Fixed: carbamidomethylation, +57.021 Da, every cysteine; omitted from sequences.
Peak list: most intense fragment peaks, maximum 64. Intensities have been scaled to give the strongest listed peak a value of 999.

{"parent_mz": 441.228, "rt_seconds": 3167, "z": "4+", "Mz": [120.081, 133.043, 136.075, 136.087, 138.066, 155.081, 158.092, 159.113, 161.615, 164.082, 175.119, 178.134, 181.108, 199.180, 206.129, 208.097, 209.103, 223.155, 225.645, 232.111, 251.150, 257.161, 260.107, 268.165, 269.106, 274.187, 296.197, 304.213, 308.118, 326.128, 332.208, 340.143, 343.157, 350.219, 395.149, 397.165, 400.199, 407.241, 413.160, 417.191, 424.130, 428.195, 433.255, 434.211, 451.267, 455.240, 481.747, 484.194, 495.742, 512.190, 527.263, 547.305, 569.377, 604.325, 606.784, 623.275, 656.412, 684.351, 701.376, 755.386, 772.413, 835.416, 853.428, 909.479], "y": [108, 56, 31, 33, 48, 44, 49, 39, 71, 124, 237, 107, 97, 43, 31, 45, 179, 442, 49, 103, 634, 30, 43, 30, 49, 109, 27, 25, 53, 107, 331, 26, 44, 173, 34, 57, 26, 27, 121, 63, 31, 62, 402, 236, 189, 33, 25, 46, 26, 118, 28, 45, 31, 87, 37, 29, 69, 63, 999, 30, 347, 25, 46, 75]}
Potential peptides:
1. HLVTVN[+0.9840]GMHAPGLCVR, 95%
Modified residues: deamidation on N6
Protein: Prostatic spermine-binding protein (Sbp, P15501)
Marked peaks: 133.043 = imm. C(cam), 155.081 = internal-PG, 158.092 = y(1)-17, 175.119 = y(1), 181.108 = internal-HA-28, 209.103 = internal-HA, 223.155 = a(2), 232.111 = internal-CV-28, 251.150 = b(2), 257.161 = y(2)-17, 260.107 = internal-CV, 268.165 = internal-PGL, 269.106 = internal-MH, 274.187 = y(2), 326.128 = internal-GMH, 332.208 = b(3)-18, 340.143 = internal-MHA, 350.219 = b(3), 397.165 = internal-GMHA, 417.191 = y(3)-17, 428.195 = internal-PGLC, 433.255 = b(4)-18, 451.267 = b(4), 455.240 = y(8)^2+, 495.742 = b(9)^2+, 527.263 = internal-PGLCV, 547.305 = y(4), 604.325 = y(5), 606.784 = y(11)^2+, 684.351 = y(6)-17, 701.376 = y(6), 755.386 = y(7)-17, 772.413 = y(7), 835.416 = b(8)-18, 853.428 = b(8), 909.479 = y(8)

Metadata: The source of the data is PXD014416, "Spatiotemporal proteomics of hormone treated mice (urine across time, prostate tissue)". Derived from Mus musculus. Experimental condition: material: prostate; treatment: untreated; time: 8 weeks. Enzyme used for proteolysis: trypsin. Acquired on Q Exactive with HCD.